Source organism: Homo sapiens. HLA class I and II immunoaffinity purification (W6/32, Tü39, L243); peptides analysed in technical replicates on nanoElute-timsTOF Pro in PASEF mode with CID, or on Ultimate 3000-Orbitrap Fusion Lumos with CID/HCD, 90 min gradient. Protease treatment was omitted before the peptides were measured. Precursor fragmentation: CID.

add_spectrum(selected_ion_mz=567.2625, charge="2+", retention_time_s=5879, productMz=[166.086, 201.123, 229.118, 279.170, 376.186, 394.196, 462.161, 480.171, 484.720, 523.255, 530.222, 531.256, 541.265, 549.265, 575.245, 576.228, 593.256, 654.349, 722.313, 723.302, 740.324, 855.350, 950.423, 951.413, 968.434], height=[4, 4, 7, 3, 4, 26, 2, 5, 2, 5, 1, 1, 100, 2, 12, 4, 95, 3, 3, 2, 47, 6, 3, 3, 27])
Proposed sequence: SYNDIFDLF, probability 0.99
Modified residues: none
Mass error: +2.4 ppm
Share of listed intensity explained: 98%
Backbone bonds with an ion: 5 of 8
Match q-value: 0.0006
Protein: UDP-glucuronosyltransferase 1A9 (UGT1A9, O60656)
Stretches of unproven order: S1-D4
Matched peaks:
y1 166.086
y2 279.170
y3 394.196
y4 541.265
y5 654.349
b4 480.171
b5 593.256
b6 740.324
b7 855.350
b8 968.434
y3-H2O 376.186
y4-H2O 523.255
b4-H2O 462.161
b5-H2O 575.245
b5-NH3 576.228
b6-H2O 722.313
b6-NH3 723.302
b8-H2O 950.423
b8-NH3 951.413
DI-CO internal 201.123
DI internal 229.118